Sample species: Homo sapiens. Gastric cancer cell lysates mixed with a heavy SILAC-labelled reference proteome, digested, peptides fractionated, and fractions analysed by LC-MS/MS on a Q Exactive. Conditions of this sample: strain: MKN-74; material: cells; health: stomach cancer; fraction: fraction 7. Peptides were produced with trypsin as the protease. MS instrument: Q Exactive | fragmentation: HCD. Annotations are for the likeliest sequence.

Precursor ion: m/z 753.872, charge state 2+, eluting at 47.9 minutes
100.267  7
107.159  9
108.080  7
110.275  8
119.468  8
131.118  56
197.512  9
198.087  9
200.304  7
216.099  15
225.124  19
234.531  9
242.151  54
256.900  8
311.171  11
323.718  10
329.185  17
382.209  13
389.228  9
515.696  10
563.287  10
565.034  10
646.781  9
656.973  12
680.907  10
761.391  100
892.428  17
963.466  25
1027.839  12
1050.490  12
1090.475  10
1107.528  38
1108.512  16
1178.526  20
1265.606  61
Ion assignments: y3 +SFK(+8.01) at 389.23, y5 +SS at 563.29, y7 +PT at 761.39, y8 +M at 892.43, y9 +A at 963.47, y10 +S at 1050.49, y11 +G at 1107.53, y13 +SA at 1265.61, b2 +LQ at 242.15, b3 +S at 329.19, y11-NH3 at 1090.48, b2-NH3 at 225.12, b3-H2O at 311.17, b4-H2O at 382.21, int(QS-H2O) at 198.09, int(QS) at 216.10
Best match: LQSAGSAMPTSSSFK(+8.01), probability 99%
Mods: a heavy SILAC label on K15
Monoisotopic mass: 1505.7275 Da
Share of listed intensity explained: 64%
Cleavages seen: 9 of 14
Organism: Homo sapiens
Order not shown by the fragments: L1-Q2, P9-T10, S13-K15